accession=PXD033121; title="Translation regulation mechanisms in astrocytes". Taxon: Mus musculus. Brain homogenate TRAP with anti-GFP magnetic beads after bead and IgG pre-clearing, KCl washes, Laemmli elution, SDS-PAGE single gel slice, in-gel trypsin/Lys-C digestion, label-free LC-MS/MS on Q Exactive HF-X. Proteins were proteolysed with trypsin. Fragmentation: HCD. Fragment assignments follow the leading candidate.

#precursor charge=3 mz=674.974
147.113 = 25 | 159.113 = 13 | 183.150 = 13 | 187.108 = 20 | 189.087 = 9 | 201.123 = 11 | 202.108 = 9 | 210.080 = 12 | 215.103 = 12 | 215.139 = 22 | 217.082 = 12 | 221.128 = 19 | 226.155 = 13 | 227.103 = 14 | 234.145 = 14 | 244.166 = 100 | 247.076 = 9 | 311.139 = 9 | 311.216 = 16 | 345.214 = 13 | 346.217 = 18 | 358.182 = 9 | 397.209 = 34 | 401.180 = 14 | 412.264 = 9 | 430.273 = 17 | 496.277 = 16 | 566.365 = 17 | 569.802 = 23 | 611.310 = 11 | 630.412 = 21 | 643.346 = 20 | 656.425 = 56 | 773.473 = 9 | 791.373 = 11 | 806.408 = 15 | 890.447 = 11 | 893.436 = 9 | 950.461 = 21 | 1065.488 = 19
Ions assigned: 147.113 -> y1+; 234.145 -> y2+; 397.209 -> y3+; 401.180 -> b3+; 496.277 -> y4+; 611.310 -> b5+; 643.346 -> y5+; 806.408 -> y6+; 893.436 -> y7+; 950.461 -> y8+; 1065.488 -> y9+
Hits: {"[+57.0215]-NTQPIMDTDGSYFVYSK": "70%", "something unlisted": "30%"}
Precursor neutral mass: 2021.900 Da